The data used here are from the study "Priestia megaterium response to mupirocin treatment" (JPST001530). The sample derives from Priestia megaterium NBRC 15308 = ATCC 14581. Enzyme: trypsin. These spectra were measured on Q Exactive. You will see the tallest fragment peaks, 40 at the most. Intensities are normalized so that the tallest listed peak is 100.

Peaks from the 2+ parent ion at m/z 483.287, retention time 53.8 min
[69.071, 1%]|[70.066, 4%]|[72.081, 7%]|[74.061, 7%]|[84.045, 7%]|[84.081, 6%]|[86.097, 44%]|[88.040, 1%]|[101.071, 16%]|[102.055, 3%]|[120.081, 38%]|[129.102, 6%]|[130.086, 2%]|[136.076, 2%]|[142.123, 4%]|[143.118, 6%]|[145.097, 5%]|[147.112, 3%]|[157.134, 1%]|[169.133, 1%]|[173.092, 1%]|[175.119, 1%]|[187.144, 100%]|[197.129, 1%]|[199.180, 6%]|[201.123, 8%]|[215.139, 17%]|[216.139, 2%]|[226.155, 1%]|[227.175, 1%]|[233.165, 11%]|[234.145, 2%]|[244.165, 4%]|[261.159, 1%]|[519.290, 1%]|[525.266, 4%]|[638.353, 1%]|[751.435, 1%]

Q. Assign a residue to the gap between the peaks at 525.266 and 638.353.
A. Here the gap is 113.087, a match for leucine or isoleucine (L/I) with its residue mass of 113.084.

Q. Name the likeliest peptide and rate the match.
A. TIIISGFSK (0.99)

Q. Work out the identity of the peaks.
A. a(1) 74.06, immonium K-NH3 84.08, immonium L/I 86.10, immonium F 120.08, y(1)-H2O 129.10, y(1)-NH3 130.09, y(1) 147.11, a(2) 187.14, b(2)-H2O 197.13, II-CO internal 199.18, IS internal 201.12, b(2) 215.14, II internal 227.18, y(2) 234.15, y(5) 525.27, y(6) 638.35, y(7) 751.44

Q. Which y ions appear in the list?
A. y1, y2, y5, y6 and y7.

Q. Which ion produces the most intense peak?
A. The peak at m/z 187.144 is a(2): the first 2 residues (TI), charge 1+, minus CO.

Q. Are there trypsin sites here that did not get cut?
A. No site was missed.

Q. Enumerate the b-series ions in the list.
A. b2.